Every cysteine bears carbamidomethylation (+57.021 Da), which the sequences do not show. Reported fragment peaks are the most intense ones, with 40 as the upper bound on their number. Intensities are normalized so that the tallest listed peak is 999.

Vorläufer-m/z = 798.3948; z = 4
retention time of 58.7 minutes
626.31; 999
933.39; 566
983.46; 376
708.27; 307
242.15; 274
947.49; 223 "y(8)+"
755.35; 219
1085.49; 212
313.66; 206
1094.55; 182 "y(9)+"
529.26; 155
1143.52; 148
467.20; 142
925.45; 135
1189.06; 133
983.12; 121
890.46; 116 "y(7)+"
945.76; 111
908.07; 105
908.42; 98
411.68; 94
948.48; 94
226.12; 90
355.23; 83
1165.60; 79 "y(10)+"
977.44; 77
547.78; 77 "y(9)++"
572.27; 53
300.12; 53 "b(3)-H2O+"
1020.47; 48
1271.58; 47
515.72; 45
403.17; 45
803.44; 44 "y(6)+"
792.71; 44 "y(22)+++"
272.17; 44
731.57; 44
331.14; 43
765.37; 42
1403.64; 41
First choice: TSESLALIGVDHSLQQDGSSAFGSQK[GG]QASK
Assignment confidence: low, 45%
Other possibilities: TSESLALIGVDHSLQQDGSSAFGSQKQASK[GG], very low, 15%; other, low, 40%

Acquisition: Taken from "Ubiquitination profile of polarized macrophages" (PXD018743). Source organism: Mus musculus. Recorded for this sample: material: macrophages; treatment: vehicle (PBS); extract: K-ε-GG ubiquitin remnant peptide enrichment. Protein digestion was performed with trypsin. Recorded with HCD fragmentation (instrument: Q Exactive).